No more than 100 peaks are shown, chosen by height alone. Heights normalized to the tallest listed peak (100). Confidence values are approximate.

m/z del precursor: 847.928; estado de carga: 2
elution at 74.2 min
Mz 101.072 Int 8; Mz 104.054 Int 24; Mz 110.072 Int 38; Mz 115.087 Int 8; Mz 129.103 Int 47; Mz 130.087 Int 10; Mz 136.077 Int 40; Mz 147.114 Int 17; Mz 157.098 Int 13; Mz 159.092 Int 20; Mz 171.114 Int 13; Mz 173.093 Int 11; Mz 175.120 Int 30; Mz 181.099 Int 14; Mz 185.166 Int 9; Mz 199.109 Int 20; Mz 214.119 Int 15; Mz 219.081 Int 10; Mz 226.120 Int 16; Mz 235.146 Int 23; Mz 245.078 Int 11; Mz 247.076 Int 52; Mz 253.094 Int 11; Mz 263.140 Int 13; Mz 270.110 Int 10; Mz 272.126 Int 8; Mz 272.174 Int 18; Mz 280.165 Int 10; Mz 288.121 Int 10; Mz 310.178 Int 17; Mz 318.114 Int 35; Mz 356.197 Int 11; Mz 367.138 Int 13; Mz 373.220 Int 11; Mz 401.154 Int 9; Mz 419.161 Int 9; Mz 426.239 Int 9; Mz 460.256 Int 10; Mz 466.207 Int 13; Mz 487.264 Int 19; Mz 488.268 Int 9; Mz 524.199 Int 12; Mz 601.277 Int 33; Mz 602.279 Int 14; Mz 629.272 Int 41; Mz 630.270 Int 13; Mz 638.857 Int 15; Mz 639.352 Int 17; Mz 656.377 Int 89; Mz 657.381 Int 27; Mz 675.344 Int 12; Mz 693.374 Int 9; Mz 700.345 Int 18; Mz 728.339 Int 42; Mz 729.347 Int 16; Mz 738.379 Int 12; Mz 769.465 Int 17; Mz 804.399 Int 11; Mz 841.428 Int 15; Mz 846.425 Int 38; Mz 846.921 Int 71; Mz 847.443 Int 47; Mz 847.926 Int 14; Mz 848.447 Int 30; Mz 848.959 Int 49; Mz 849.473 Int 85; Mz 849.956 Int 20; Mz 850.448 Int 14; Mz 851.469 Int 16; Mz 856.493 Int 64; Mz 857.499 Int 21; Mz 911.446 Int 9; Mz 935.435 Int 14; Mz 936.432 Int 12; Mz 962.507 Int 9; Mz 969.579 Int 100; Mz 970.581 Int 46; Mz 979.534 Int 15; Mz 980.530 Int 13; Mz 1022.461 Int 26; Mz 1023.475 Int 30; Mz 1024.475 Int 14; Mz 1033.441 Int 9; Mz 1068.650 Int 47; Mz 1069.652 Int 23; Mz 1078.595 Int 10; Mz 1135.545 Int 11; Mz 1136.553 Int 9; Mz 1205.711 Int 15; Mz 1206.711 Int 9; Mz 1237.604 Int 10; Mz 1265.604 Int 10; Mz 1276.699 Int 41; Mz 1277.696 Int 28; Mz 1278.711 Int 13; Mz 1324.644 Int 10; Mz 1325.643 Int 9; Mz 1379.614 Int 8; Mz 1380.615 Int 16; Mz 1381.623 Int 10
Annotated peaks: 101.072 is imm(Q); 104.054 is imm(M); 129.103 is y1-H2O; 130.087 is y1-NH3; 136.077 is imm(Y); 147.114 is y1; 219.081 is a2; 247.076 is b2; 270.110 is int(DAT-H2O); 288.121 is int(DAT); 310.178 is y2; 318.114 is b3; 356.197 is int(QLN); 401.154 is b4-H2O; 419.161 is b4; 426.239 is y7^2; 638.857 is y11^2; 738.379 is y6; 847.926 is precursor^2; 851.469 is y7; 962.507 is y8-NH3; 979.534 is y8; 980.530 is y8 13C; 1078.595 is y9; 1276.699 is y11; 1277.696 is y11 13C
Leading candidate: MDATPTVQLNNTVYK (very high, 99%)
Monoisotopic mass: 1693.8345 Da
Explained intensity: 23%
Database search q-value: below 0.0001
Source protein: Carnitine O-acetyltransferase, mitochondrial (CAT2, Q5AMQ5)
Organism: Candida albicans
Measured neutral mass: 1693.841 Da
Order not fixed by the main ion series: M1-D2, P5-T6, N10-V13

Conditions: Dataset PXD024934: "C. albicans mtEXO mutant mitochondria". The biological source of the sample is Candida albicans. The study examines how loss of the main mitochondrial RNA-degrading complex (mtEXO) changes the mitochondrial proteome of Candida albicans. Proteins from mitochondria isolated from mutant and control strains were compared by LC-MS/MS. Sample conditions: material: isolated mitochondria; extract: FASP trypsin digest. Proteolysis: trypsin. The instrument in this experiment was LTQ Orbitrap Elite; ions were fragmented by HCD.